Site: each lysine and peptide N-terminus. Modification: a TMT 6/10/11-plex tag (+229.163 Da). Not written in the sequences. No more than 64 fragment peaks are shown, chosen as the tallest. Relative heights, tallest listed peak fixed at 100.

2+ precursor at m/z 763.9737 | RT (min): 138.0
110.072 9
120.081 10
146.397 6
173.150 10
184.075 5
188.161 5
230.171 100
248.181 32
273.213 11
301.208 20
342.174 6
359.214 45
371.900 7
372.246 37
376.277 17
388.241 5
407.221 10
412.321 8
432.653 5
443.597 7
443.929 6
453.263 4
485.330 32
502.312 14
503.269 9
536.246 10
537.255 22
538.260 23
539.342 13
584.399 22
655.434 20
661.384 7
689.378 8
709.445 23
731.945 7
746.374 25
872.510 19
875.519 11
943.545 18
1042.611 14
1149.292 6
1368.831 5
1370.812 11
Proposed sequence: AVALAYGIYK
Posterior probability: 0.95
Modified residues: only the fixed ones
Molecular formula: C68[13C]8H121N13[15N]2O17
Theoretical neutral mass: 1525.9274 Da
Matched intensity: 40%
Bond coverage: 7 of 9
Specificity: one end was not made by the enzyme
Stretches of unproven order: V2-L4
Peak annotations:
110.072 9 n/a
120.081 10 n/a
146.397 6 n/a
173.150 10 n/a
184.075 5 n/a
188.161 5 n/a
230.171 100 cleaved tag
248.181 32 n/a
273.213 11 a1+
301.208 20 b1+
342.174 6 n/a
359.214 45 n/a
371.900 7 n/a
372.246 37 n/a
376.277 17 y1+
388.241 5 n/a
407.221 10 n/a
412.321 8 n/a
432.653 5 n/a
443.597 7 n/a
443.929 6 n/a
453.263 4 n/a
485.330 32 n/a
502.312 14 n/a
503.269 9 n/a
536.246 10 n/a
537.255 22 n/a
538.260 23 n/a
539.342 13 y2+
584.399 22 b4+
655.434 20 b5+
661.384 7 n/a
689.378 8 n/a
709.445 23 y4+
731.945 7 n/a
746.374 25 n/a
872.510 19 y5+
875.519 11 b7+
943.545 18 y6+
1042.611 14 n/a
1149.292 6 n/a
1368.831 5 n/a
1370.812 11 n/a

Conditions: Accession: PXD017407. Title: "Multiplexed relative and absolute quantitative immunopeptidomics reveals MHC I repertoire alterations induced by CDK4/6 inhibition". Sample organism: Homo sapiens. The sample: strain: SK-MEL-28; material: cultured cells; extract: MHC class I immunoprecipitated peptides. The protease here was trypsin. How were the spectra acquired? On Q Exactive HF, using HCD.